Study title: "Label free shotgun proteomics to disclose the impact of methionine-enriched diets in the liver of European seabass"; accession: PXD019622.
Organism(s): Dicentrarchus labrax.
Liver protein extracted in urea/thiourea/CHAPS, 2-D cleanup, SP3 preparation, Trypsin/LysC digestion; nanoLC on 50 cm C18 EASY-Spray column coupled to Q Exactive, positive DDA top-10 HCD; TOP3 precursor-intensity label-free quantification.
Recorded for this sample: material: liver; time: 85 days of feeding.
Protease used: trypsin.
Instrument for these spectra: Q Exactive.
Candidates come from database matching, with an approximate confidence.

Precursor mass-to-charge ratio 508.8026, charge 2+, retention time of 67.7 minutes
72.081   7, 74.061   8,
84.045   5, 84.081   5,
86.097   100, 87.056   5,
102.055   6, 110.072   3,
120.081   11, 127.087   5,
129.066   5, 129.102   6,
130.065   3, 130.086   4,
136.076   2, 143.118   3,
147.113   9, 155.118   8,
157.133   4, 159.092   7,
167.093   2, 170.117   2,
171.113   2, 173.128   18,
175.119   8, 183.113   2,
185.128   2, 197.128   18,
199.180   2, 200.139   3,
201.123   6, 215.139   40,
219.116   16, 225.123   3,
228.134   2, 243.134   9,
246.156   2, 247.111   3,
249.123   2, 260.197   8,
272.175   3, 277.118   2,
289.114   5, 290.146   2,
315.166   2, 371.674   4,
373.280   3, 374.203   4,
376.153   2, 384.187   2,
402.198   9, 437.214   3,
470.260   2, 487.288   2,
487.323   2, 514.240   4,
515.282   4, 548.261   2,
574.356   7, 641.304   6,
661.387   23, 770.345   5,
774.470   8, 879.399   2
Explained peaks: y1 (147.11), y2 (260.20), y3 (373.28), y4 (487.32), y5 (574.36), y6 (661.39), y7 (774.47), b2 (243.13), y1-H2O (129.10), y1-NH3 (130.09), b2-H2O (225.12), a1 (102.06), a2 (215.14), int(IS-CO) (173.13), int(IS-H2O) (183.11), int(NI-CO) (200.14), int(IS) (201.12), int(NI) (228.13), int(SSN) (289.11), int(SNI) (315.17), int(ISSN) (402.20), immonium E-H2O (84.05), immonium K-NH3 (84.08), immonium L/I (86.10), immonium N (87.06)
Hits:
* EIISSNILK (0.99)
Mods: none; Molecular formula: C45H81N11O15; Protein: Complement C3 (LOC127354389, A0A8C4HN87); Protein positions: 943-951; Protein's organism: Dicentrarchus labrax; Precursor neutral mass: 1015.591 Da; Residues whose order the peaks leave open: E1-I2
Further peaks fit a co-eluting peptide: M(+15.99)VEGFFDR (2+), giving y1 (175.12), b2 (247.11), y2 (290.15), b3 (376.15), y3 (437.21), y5 (641.30), y6 (770.35)